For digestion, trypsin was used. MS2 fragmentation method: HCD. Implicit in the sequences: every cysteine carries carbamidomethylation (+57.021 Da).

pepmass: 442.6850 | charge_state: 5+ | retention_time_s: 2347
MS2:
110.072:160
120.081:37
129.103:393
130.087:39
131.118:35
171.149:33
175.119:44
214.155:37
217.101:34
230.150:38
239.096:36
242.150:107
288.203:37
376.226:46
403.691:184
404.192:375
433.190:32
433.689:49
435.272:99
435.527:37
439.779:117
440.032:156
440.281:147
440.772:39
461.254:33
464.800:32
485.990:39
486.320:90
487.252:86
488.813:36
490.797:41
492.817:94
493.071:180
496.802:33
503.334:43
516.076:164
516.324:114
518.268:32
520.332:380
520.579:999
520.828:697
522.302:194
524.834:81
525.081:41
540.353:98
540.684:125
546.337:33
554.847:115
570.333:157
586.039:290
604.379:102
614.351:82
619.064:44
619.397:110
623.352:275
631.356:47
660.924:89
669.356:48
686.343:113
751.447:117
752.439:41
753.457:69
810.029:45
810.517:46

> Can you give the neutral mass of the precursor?
A neutral mass of 2208.389 Da follows from (m/z − 1.00728) × 5.

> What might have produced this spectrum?
IQLVHGLKLVKTKKTSFLR
Reliability: firm

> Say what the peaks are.
110.072 [Imm-H], 120.081 [Imm-F], 175.119 [y1], 214.155 [a2], 242.150 [b2], 288.203 [y2], 376.226 [y6²⁺], 435.272 [y3], 440.281 [y7²⁺], 490.797 [y8²⁺], 492.817 [b9-H2O²⁺], 522.302 [y4], 540.353 [y14³⁺], 540.684 [y14³⁺ 13C], 546.337 [y9-NH3²⁺], 554.847 [y9²⁺], 586.039 [y15³⁺], 604.379 [y10²⁺], 619.064 [y16³⁺], 623.352 [y5], 631.356 [b6-NH3], 660.924 [y11²⁺], 751.447 [y6], 810.029 [y14²⁺]

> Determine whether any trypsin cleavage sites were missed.
Missed sites: 4, after K8, K11, K13 and K14.